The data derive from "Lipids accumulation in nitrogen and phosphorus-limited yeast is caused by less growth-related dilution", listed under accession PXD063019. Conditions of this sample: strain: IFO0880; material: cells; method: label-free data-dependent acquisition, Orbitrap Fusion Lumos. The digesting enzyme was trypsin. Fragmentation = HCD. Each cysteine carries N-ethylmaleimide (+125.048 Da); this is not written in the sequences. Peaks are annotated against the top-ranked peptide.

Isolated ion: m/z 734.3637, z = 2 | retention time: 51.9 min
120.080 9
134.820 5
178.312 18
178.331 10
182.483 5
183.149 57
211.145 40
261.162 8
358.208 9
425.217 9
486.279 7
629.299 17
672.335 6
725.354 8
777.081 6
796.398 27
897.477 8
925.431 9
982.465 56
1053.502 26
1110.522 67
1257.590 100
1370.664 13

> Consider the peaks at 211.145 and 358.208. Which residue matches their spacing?
The gap equals 147.063 and corresponds to phenylalanine (F), which has a residue mass of 147.068.

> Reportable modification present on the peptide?
No.

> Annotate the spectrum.
y3 425.217
y7 796.398
y8 925.431
y9 982.465
y10 1053.502
y11 1110.522
y12 1257.590
y12 2+ 629.299
y13 1370.664
b2 211.145
b3 358.208
b5 486.279
b7 672.335
a2 183.149
precursor-H2O 2+ 725.354
int(LF) 261.162
F immonium 120.080

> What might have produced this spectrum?
PLFGAGETNGVSYR (0.99)

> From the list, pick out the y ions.
y3, y7, y8, y9, y10, y11, y12 and y13.

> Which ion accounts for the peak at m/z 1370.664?
Peak at m/z 1370.664, assigned y13: the last 13 residues (LFGAGETNGVSYR), charge 1+.

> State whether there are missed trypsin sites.
It has none.